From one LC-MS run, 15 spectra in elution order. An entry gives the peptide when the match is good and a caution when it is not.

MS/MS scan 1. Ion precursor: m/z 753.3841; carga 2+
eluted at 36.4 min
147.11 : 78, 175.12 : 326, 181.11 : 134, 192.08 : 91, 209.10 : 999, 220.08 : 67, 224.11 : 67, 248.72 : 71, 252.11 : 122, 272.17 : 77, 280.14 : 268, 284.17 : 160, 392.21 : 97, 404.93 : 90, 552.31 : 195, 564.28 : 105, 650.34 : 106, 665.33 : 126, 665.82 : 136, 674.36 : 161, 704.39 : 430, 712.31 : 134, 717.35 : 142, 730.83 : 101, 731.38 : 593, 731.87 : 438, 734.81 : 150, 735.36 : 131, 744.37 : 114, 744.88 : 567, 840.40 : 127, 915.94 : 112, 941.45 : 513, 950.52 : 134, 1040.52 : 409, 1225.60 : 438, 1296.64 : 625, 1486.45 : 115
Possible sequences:
1. AHAGQVTCVAASPHR with an M+1 precursor | 90%
Calculated monoisotopic mass: 1503.7365 Da; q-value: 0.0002; Measured neutral mass: 1504.754 Da (M+1 peak)
Assigned peaks: 175.12 y1, 181.11 a2, 209.10 b2, 280.14 b3, 392.21 y3-NH3, 564.28 b6, 665.33 b7, 665.82 b14++, 717.35 y14++, 744.37 precursor-NH3++, 840.40 y8, 941.45 y9, 1040.52 y10, 1225.60 y12, 1296.64 y13

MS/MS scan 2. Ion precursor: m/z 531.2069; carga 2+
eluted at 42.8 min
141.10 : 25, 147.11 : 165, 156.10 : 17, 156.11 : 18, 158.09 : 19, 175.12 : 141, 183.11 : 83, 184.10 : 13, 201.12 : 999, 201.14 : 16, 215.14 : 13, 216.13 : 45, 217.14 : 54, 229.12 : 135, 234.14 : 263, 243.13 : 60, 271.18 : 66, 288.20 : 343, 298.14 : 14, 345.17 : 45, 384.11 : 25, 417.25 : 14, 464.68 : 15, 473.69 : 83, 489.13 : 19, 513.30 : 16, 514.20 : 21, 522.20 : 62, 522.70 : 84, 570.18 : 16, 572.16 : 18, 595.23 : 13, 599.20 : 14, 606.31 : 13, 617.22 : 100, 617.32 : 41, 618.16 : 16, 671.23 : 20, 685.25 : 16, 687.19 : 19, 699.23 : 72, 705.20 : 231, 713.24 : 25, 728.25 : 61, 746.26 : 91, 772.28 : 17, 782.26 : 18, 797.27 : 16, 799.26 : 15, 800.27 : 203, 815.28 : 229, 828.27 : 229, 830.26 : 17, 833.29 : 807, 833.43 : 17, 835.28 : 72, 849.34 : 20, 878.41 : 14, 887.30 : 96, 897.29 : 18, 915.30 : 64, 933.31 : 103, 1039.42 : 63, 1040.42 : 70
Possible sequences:
1. DLSECEESK with a sodium ion in place of a proton (+21.982 Da); the site is not settled | 90%
Measured neutral mass: 1060.399 Da
Assigned peaks: 147.11 y1, 201.12 a2, 216.13 y2-H2O, 229.12 b2, 234.14 y2, 298.14 b3-H2O, 345.17 y3-H2O, 464.68 y8-H2O++, 473.69 y8++, 522.20 precursor-H2O++, 570.18 b5, 595.23 y5, 671.23 a6, 699.23 b6, 728.25 y6-H2O, 746.26 y6, 800.27 a7, 815.28 y7-H2O, 828.27 b7, 833.29 y7, 887.30 a8, 897.29 b8-H2O, 915.30 b8

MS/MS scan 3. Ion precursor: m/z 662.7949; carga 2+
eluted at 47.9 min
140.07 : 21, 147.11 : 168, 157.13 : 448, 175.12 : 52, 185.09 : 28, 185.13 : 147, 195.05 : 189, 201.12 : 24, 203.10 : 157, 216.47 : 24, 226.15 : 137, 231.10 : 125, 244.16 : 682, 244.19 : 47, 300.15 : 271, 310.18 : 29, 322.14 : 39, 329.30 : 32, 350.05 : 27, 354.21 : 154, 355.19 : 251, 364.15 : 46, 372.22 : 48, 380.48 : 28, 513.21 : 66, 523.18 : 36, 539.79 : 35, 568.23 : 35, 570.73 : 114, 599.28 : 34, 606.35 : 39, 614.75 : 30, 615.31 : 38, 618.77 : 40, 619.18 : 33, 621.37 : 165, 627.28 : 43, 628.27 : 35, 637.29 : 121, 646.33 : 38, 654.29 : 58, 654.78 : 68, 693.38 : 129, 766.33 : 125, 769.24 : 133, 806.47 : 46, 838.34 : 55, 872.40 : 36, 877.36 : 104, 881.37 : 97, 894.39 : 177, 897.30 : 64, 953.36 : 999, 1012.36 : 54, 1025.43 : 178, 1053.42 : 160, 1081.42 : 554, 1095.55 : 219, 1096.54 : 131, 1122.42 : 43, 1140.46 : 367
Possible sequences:
1. ALDMQEGADQPK, carrying a sodium ion in place of a proton (+21.982 Da) at an undetermined site | 90%
Measured neutral mass: 1323.575 Da
Assigned peaks: 147.11 y1, 157.13 a2, 185.13 b2, 226.15 y2-H2O, 244.16 y2, 300.15 b3, 354.21 y3-H2O, 355.19 y3-NH3, 372.22 y3, 513.21 y9++, 570.73 y10++, 615.31 y6, 627.28 y11++, 766.33 y7, 838.34 b8, 877.36 y8-NH3, 894.39 y8, 953.36 b9, 1025.43 y9, 1081.42 b10, 1140.46 y10

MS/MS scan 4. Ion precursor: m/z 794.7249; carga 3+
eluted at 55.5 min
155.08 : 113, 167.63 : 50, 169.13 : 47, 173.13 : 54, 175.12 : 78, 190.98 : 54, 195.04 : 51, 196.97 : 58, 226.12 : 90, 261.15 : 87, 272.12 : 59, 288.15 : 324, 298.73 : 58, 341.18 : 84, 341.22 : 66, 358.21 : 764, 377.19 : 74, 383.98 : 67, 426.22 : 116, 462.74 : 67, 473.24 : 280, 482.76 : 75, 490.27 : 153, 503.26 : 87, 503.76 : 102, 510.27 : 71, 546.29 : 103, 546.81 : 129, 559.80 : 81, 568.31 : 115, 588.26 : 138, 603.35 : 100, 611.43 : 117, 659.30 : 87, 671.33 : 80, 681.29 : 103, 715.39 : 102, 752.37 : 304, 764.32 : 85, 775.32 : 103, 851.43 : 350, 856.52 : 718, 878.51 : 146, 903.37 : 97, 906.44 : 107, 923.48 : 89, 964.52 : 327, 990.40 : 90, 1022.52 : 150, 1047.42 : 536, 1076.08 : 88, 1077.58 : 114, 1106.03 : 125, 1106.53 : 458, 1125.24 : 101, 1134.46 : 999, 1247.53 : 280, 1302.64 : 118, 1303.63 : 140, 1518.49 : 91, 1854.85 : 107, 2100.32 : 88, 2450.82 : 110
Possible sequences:
1. (+43.01)-KPARPNSEVLLSGSEDADDPNK | 85%
2. none of these | 15%
Calculated monoisotopic mass: 2381.1459 Da; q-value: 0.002; Measured neutral mass: 2381.153 Da
Assigned peaks: 261.15 y2, 341.18 y3-NH3, 358.21 y3, 473.24 y4, 503.26 b9-NH3++, 559.80 b10-NH3++, 568.31 b10++, 588.26 y5, 659.30 y6, 903.37 y8, 906.44 b8-NH3, 923.48 b8, 990.40 y9, 1022.52 b9, 1047.42 y10, 1106.03 y21++, 1134.46 y11, 1247.53 y12

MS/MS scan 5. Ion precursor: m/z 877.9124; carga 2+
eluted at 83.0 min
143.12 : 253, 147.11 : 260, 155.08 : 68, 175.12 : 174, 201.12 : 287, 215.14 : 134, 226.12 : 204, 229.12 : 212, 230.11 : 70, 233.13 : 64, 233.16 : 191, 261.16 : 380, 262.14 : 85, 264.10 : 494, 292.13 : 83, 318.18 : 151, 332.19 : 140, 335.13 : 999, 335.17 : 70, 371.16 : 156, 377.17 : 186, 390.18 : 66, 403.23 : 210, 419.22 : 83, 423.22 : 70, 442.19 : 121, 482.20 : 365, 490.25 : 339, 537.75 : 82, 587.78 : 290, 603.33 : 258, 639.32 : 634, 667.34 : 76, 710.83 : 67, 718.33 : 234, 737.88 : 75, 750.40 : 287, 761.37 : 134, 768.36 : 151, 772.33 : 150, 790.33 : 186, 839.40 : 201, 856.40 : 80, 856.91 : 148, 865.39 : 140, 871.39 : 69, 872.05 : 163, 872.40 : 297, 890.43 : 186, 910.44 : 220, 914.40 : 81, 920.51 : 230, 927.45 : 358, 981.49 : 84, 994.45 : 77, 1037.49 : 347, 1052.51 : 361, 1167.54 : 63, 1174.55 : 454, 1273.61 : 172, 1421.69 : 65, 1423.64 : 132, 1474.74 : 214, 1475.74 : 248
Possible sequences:
1. (+43.01)-GYAFVHFETQEAANK | 90%
Calculated monoisotopic mass: 1753.8060 Da; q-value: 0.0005; Measured neutral mass: 1753.810 Da
Assigned peaks: 147.11 y1, 230.11 TQ internal, 261.16 y2, 264.10 b2, 318.18 AFV internal, 332.19 y3, 335.13 b3, 403.23 y4, 482.20 b4, 587.78 y10++, 718.33 b6, 761.37 y7, 865.39 b7, 872.40 y8-H2O, 890.43 y8, 994.45 b8, 1037.49 y9, 1174.55 y10, 1273.61 y11, 1423.64 b12

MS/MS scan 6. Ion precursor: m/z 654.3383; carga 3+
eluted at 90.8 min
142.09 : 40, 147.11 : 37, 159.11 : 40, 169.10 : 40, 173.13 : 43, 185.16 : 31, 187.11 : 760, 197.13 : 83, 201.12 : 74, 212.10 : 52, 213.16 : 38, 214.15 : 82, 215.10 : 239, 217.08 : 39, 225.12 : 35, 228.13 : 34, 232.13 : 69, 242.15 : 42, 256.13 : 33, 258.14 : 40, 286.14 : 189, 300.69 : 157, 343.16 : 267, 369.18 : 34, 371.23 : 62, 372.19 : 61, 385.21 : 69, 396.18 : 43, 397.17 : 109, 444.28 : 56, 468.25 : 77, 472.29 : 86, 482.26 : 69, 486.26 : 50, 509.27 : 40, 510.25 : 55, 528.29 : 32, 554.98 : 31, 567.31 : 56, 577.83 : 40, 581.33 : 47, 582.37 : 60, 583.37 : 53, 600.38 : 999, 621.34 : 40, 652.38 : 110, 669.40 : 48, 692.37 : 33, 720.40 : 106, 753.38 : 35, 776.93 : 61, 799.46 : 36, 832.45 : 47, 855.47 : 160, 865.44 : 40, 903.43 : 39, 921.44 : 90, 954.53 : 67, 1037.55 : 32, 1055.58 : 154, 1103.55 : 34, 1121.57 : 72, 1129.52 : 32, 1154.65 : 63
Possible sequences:
1. DVQIGDIVTVGEC(+31.99)RPLSK | 35%
2. none of these | 65%
Measured neutral mass: 1959.993 Da
Assigned peaks: 147.11 y1, 173.13 VT-CO internal, 185.16 IV-CO internal, 187.11 a2, 201.12 VT internal, 213.16 IV internal, 214.15 QI-CO internal, 215.10 b2, 228.13 VQ internal, 242.15 QI internal, 258.14 TVG internal, 286.14 IGD internal, 300.69 y5++, 343.16 b3, 385.21 GDIV internal, 444.28 y4, 582.37 y5-H2O, 600.38 y5, 753.38 y14++, 865.44 y16-NH3++, 903.43 y8-H2O, 921.44 y8, 1103.55 y10-H2O, 1121.57 y10

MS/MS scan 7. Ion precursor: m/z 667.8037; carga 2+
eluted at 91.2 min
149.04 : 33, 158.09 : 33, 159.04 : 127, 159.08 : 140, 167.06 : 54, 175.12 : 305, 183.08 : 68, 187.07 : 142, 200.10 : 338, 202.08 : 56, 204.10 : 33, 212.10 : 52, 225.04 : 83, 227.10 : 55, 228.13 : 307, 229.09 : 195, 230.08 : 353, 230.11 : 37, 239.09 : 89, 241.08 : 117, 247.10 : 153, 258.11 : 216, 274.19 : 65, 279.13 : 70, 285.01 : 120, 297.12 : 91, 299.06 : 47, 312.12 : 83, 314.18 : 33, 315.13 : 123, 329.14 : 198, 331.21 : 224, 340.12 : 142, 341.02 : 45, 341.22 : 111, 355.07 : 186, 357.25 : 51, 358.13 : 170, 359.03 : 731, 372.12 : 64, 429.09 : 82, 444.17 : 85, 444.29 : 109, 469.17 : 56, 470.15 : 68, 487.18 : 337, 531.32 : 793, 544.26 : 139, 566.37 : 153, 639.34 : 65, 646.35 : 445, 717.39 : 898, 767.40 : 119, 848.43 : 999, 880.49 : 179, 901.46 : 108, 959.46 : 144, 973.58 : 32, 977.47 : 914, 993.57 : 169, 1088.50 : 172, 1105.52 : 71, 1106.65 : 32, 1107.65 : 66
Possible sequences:
1. (+43.01)-DAQEMADSLGVR | 80%
2. none of these | 20%
Measured neutral mass: 1333.593 Da
Assigned peaks: 158.09 y1-NH3, 159.04 b1, 159.08 AD-CO internal, 175.12 y1, 187.07 AD internal, 200.10 AQ internal, 202.08 a2, 230.08 b2, 230.11 QE-CO internal, 258.11 QE internal, 274.19 y2, 314.18 y3-NH3, 329.14 AQE internal, 331.21 y3, 340.12 b3-H2O, 358.13 b3, 444.29 y4, 469.17 b4-H2O, 470.15 b4-NH3, 487.18 b4, 531.32 y5, 544.26 y10-H2O++, 646.35 y6, 717.39 y7, 848.43 y8, 959.46 y9-H2O, 977.47 y9, 1088.50 y10-NH3, 1105.52 y10

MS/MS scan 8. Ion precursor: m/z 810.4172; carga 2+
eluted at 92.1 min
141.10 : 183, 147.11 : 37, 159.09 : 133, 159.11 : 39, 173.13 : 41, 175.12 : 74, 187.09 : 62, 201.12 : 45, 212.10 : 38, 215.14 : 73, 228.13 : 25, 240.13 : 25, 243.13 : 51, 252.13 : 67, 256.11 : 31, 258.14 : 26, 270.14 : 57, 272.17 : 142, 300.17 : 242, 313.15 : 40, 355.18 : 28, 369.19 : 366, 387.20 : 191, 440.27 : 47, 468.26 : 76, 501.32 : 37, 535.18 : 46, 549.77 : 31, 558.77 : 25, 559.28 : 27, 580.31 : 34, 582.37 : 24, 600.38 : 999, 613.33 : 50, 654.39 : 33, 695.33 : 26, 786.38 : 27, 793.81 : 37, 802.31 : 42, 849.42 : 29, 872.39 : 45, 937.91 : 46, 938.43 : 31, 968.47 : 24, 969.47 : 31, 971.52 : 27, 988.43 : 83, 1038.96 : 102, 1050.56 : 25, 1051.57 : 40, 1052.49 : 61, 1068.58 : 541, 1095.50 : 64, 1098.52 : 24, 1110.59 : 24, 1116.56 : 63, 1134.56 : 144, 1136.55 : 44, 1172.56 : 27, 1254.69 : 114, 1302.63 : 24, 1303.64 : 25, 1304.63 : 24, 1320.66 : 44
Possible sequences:
1. IWSVPNTSC(+31.99)VQVVR | 35%
2. none of these | 65%
Measured neutral mass: 1618.820 Da
Assigned peaks: 159.09 imm(W), 175.12 y1, 212.10 PN internal, 228.13 VQ internal, 272.17 a2, 300.17 b2, 313.15 PNT internal, 369.19 b3-H2O, 387.20 b3, 468.26 b4-H2O, 501.32 y4, 535.18 PNTSC(+31.99) internal, 558.77 y10-H2O++, 559.28 y10-H2O++ M+1, 600.38 y5, 1116.56 y10-H2O, 1134.56 y10, 1320.66 y12

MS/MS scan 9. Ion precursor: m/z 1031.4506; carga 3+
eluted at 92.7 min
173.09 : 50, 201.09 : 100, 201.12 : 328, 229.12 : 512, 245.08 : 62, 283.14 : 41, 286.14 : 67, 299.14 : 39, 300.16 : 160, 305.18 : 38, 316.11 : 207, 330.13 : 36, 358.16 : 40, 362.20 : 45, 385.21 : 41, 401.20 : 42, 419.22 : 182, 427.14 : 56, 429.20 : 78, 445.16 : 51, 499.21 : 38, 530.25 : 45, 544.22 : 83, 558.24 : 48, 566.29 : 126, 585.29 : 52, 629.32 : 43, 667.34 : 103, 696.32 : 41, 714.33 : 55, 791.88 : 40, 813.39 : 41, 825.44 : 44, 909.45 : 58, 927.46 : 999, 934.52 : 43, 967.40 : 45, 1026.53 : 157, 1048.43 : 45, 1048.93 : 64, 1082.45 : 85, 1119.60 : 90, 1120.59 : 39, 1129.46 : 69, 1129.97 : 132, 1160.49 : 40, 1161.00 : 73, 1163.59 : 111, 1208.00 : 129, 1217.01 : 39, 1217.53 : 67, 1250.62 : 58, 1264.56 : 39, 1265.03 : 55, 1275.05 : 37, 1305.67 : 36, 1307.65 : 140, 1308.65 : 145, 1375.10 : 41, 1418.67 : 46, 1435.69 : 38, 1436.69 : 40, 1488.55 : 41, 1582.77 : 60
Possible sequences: no confident match
Measured neutral mass: 3091.330 Da

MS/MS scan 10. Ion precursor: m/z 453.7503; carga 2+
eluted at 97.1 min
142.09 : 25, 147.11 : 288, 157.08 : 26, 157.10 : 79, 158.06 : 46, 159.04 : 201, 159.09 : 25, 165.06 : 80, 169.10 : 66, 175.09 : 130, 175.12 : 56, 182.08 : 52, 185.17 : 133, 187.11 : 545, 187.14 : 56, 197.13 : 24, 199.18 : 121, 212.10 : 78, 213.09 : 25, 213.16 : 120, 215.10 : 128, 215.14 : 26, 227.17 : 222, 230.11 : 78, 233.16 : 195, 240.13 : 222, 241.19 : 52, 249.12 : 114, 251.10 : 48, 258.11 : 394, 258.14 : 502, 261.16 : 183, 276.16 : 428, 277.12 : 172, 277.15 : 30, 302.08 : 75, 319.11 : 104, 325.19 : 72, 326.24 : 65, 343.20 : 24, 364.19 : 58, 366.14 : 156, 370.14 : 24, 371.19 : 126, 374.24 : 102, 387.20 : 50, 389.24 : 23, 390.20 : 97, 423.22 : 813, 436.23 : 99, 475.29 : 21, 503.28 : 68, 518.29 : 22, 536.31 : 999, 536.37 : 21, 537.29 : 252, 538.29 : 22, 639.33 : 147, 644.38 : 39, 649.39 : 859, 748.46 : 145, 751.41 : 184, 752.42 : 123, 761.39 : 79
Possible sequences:
1. (+43.01)-DVILFEK | 90%
Calculated monoisotopic mass: 905.4858 Da; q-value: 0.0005; Measured neutral mass: 905.486 Da
Assigned peaks: 147.11 y1, 159.04 b1, 185.17 VI-CO internal, 199.18 IL-CO internal, 213.16 VI internal, 227.17 IL internal, 230.11 a2, 233.16 LF-CO internal, 249.12 FE-CO internal, 258.11 b2, 258.14 y2-H2O, 261.16 LF internal, 276.16 y2, 277.12 FE internal, 326.24 VIL internal, 343.20 a3, 371.19 b3, 374.24 ILF internal, 390.20 LFE internal, 423.22 y3, 503.28 ILFE internal, 518.29 y4-H2O, 536.31 y4, 649.39 y5, 748.46 y6

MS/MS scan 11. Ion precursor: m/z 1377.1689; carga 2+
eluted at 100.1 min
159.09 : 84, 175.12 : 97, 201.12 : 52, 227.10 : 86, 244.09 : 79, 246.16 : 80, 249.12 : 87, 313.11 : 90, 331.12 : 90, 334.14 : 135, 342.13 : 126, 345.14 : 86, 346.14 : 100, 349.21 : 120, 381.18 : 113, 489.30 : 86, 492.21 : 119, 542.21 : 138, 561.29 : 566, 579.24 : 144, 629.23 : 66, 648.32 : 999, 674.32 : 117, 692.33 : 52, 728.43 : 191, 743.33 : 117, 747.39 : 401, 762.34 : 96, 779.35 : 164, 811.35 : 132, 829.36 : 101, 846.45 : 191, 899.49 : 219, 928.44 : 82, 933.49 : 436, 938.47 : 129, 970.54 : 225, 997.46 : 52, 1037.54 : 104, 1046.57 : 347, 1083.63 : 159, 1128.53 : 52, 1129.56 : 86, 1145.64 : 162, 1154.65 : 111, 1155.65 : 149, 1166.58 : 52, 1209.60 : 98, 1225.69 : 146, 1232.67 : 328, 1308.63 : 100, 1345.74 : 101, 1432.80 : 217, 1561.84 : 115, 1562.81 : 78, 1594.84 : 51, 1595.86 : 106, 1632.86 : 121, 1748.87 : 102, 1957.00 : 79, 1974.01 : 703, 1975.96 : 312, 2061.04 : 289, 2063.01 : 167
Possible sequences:
1. FTDQSLSPEDAESLSVLSVVSPDTTK with an M+1 precursor | 90%
Calculated monoisotopic mass: 2751.3338 Da; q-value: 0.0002; Measured neutral mass: 2752.323 Da (M+1 peak)
Assigned peaks: 201.12 SL internal, 227.10 PE internal, 244.09 DQ internal, 249.12 b2, 313.11 DQS-H2O internal, 331.12 DQS internal, 342.13 PED internal, 345.14 TDQ internal, 346.14 b3-H2O, 349.21 y3, 492.21 b4, 542.21 PEDAE internal, 561.29 y5, 579.24 b5, 648.32 y6, 674.32 b6-H2O, 692.33 b6, 747.39 y7, 762.34 b7-NH3, 779.35 b7, 846.45 y8, 933.49 y9, 1046.57 y10, 1145.64 y11, 1232.67 y12, 1345.74 y13, 1432.80 y14, 1561.84 y15, 1632.86 y16, 1957.00 y19-NH3, 1974.01 y19, 2061.04 y20

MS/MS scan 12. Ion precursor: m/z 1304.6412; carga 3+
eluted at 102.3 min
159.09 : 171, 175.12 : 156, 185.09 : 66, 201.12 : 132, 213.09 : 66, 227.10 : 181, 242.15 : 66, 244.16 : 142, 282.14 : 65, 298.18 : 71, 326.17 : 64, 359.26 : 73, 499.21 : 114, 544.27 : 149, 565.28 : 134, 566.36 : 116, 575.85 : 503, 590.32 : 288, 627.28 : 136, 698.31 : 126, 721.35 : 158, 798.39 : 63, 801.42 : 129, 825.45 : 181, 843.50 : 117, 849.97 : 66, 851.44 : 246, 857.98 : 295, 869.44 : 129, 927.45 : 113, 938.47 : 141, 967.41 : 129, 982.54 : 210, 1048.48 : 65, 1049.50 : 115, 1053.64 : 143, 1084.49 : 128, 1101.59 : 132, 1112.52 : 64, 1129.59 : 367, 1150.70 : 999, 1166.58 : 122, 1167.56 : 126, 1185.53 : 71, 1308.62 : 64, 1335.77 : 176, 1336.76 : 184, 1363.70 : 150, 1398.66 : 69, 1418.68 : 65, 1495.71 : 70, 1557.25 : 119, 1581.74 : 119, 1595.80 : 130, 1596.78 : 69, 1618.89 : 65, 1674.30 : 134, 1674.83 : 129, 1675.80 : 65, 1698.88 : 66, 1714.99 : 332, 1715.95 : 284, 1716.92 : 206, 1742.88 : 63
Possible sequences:
1. EGTPDTGQQAVTPDLALACQPCPPAN(+0.98)GQPPLGSLQALVR | 80%
2. none of these | 20%
Measured neutral mass: 3910.902 Da
Assigned peaks: 175.12 y1, 298.18 VTP internal, 326.17 PDL internal, 499.21 PDTGQ internal, 575.85 y11++, 627.28 PDTGQQ internal, 843.50 y8, 849.97 y17-NH3++, 967.41 b10-H2O, 1053.64 y10, 1084.49 b11, 1150.70 y11, 1185.53 b12, 1335.77 y13, 1581.74 b16, 1618.89 y16, 1715.95 y17

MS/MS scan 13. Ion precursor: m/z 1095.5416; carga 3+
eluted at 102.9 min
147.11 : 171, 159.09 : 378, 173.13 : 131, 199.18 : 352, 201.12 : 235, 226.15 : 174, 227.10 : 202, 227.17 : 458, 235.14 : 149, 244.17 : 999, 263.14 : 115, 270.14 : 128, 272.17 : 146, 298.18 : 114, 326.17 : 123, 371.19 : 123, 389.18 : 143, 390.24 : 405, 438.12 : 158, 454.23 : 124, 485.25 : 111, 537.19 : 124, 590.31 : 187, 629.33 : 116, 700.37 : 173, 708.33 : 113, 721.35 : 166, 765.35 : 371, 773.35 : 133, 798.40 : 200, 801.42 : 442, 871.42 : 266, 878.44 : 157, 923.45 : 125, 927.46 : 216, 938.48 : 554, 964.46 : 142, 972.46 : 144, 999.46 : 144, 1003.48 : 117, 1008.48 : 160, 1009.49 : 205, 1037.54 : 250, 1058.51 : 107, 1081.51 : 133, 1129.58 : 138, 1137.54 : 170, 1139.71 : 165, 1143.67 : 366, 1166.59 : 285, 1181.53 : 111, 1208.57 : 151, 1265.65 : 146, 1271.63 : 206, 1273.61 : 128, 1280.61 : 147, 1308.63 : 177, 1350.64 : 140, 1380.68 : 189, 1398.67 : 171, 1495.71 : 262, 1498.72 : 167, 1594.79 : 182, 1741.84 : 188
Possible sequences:
1. IIYVVDN(+0.98)GQATHFQTVFAAAQMIGWYDPK | 70%
2. IIYVVDNGQATHFQ(+0.98)TVFAAAQMIGWYDPK | 10%
3. IIYVVDNGQ(+0.98)ATHFQTVFAAAQMIGWYDPK | 5%
4. none of these | 15%
Measured neutral mass: 3283.603 Da
Assigned peaks (first sequence): 147.11 y1, 159.09 imm(W), 199.18 a2, 226.15 y2-H2O, 227.17 b2, 244.17 y2, 390.24 b3, 708.33 y5, 721.35 b13-H2O++, 765.35 y6, 878.44 y7, 1009.49 y8, 1129.58 b21-H2O++, 1137.54 y9, 1208.57 y10, 1350.64 y12

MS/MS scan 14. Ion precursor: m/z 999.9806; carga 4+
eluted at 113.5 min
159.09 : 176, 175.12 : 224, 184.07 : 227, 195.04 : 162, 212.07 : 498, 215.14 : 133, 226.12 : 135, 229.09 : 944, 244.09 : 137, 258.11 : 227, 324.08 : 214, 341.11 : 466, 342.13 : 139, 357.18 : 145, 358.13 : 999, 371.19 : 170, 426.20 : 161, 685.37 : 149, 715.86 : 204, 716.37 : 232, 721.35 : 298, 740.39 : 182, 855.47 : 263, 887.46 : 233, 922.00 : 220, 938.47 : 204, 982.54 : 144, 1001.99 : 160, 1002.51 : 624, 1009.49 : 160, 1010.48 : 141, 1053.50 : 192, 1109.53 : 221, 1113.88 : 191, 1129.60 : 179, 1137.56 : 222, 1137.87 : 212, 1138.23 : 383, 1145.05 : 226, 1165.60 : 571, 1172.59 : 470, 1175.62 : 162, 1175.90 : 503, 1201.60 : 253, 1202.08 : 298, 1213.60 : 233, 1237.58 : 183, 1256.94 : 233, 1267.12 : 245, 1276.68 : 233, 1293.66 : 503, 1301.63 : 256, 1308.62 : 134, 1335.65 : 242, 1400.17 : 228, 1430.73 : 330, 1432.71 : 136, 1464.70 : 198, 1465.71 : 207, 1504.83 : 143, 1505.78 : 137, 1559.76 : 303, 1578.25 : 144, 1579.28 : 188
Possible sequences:
1. NNEIDAAIENIEHMLASENQTVEHQYFGLSYLFR with an M+1 precursor | 98%
Calculated monoisotopic mass: 3994.8796 Da; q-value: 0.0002; Measured neutral mass: 3995.893 Da (M+1 peak)
Assigned peaks: 175.12 y1, 212.07 b2-NH3, 229.09 b2, 244.09 NE internal, 258.11 DAA internal, 341.11 b3-NH3, 357.18 NEI internal, 358.13 b3, 371.19 IDAA internal, 685.37 y5, 715.86 y11++, 716.37 y11++ M+1, 855.47 y7, 1009.49 y25+++, 1109.53 y18++, 1113.88 y28+++, 1137.56 y29+++, 1145.05 y19++, 1165.60 y9, 1175.90 y30+++, 1201.60 y20++, 1213.60 y31+++, 1267.12 y21++, 1293.66 y10, 1308.62 b12-H2O, 1335.65 y22++, 1400.17 y23++, 1430.73 y11, 1559.76 y12, 1578.25 y26++

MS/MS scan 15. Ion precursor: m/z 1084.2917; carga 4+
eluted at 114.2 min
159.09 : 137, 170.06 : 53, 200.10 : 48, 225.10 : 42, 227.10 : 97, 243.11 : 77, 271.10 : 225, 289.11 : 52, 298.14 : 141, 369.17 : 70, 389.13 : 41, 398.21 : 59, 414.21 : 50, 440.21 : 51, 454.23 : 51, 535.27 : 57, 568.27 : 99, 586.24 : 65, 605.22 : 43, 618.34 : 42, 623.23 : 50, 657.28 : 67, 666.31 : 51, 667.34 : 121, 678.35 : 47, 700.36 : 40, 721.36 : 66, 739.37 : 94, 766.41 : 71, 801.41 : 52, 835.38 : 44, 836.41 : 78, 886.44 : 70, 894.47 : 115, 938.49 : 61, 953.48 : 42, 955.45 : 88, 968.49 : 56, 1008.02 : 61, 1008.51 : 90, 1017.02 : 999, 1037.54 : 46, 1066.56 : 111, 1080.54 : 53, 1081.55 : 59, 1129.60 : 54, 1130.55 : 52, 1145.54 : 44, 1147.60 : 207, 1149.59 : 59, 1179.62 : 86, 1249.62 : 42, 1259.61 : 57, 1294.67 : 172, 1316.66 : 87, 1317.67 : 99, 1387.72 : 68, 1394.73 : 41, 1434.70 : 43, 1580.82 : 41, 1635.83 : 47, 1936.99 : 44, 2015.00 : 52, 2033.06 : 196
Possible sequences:
1. (+43.01)-GSTPEAAAQVVQWVSFADSDIVPPASTWVFPTLGIMHHNK | 35%
2. none of these | 65%
Measured neutral mass: 4333.138 Da
Assigned peaks: 159.09 imm(W), 170.06 b2-H2O, 200.10 AQ internal, 227.10 PE internal, 271.10 b3-H2O, 289.11 b3, 298.14 PEA internal, 369.17 PEAA internal, 389.13 ADSD internal, 398.21 y3, 414.21 VQW internal, 440.21 PEAAA internal, 454.23 PPAST internal, 535.27 y4, 568.27 PEAAAQ internal, 586.24 b6, 657.28 b7, 666.31 y5, 678.35 y18+++, 836.41 y7, 955.45 b10, 968.49 y17++, 1008.02 y18-H2O++, 1008.51 y18-NH3++, 1017.02 y18++, 1066.56 y19++, 1129.60 y10-H2O, 1147.60 y10, 1294.67 y11

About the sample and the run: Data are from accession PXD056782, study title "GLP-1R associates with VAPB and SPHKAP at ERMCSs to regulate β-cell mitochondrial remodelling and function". Source species: Rattus norvegicus. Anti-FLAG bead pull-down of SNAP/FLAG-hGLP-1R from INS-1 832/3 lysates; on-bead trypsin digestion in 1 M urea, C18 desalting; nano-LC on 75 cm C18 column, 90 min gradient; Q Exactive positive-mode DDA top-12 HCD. The sample: material: beta cell line (insulinoma cells); extract: anti-FLAG co-immunoprecipitate, on-bead tryptic digest. The proteins were cleaved with trypsin. MS2 spectra: HCD, acquired on Q Exactive.